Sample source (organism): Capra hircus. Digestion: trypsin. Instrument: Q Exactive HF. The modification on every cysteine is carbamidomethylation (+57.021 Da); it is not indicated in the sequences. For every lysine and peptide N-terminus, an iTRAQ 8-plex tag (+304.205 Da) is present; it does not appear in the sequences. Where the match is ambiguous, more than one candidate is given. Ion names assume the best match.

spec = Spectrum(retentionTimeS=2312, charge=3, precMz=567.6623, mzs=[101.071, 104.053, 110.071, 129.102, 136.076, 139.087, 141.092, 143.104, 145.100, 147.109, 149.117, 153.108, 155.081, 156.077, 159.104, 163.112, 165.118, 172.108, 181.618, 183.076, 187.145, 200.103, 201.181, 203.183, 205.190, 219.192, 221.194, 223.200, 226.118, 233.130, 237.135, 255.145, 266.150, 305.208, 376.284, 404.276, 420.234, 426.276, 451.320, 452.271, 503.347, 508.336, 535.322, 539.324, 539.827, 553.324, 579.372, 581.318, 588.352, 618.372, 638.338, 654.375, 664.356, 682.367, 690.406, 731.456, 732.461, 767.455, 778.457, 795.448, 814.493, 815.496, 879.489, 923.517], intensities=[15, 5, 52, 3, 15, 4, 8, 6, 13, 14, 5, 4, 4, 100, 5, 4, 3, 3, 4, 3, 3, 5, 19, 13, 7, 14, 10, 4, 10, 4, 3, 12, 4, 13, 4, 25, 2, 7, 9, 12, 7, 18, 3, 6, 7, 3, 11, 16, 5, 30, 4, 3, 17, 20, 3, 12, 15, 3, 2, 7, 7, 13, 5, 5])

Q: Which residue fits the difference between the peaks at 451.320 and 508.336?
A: The distance between the peaks is 57.016, which fits the residue mass of glycine (G), 57.021.

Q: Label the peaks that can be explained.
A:
y1 451.32
y2 508.34
y3 579.37
y5 778.46
b1 452.27
b2 581.32
b3 682.37
b4 795.45
b5 923.52
y4-NH3 690.41
b3-H2O 664.36
a2 553.32
a3 654.38
a4 767.46
Imm-Q 101.07
cleaved tag 305.21

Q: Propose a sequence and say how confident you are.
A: FETLQAQAGK
How sure: high, 99%
Alternative assignments: none

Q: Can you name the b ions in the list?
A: b1, b2, b3, b4 and b5.

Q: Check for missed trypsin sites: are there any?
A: None.

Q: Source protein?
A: Keratin, type II cytoskeletal 7 (A0A8C2XZS8), residues 336 to 345; it is shared, with other genes numbering 4.